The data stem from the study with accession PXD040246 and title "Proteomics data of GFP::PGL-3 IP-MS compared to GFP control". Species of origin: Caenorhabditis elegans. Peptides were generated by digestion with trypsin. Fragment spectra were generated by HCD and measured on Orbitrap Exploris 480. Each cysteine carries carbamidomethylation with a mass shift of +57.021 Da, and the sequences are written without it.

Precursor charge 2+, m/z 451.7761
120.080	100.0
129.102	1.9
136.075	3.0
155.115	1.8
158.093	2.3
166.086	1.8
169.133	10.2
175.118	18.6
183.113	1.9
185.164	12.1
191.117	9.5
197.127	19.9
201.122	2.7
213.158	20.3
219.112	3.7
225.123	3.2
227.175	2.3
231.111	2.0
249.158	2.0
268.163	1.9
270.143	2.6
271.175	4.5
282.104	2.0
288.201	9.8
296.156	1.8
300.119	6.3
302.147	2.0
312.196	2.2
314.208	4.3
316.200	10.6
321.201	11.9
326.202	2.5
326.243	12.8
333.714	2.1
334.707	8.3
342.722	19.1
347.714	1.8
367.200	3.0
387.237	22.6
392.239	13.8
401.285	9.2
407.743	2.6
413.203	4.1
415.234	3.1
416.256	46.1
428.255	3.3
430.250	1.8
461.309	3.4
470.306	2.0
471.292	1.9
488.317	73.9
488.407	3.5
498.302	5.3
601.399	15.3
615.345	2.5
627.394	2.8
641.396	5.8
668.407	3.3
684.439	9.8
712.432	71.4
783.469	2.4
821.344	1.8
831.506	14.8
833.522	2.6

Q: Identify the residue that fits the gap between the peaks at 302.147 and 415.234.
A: For a gap of 113.087, the match is leucine or isoleucine (L/I), with residue mass 113.084.

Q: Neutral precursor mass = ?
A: That works out to 901.538 Da: (m/z − 1.00728) × 2.

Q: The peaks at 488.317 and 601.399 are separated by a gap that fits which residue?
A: Subtraction gives 113.082, which matches the residue mass of leucine or isoleucine (L/I) (113.084).

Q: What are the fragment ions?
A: 120.080 imm(F), 158.093 y1-NH3, 169.133 internal-T(-h2o)L-CO, 175.118 y1, 183.113 internal-LS-H2O, 191.117 a2, 197.127 internal-T(-h2o)L, 201.122 internal-LS, 219.112 b2, 227.175 internal-LL, 231.111 internal-FT(-h2o), 271.175 y2-NH3, 288.201 y2, 302.147 b3, 314.208 internal-LSL, 333.714 y6-H2O++, 342.722 y6++, 387.237 a4, 401.285 y3, 407.743 y7-NH3++, 415.234 b4, 416.256 y7++, 470.306 y4-H2O, 471.292 y4-NH3, 488.317 y4, 601.399 y5, 615.345 b6, 684.439 y6, 831.506 y7

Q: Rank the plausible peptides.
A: AFT(-h2o)LSLLR (confidence 90%)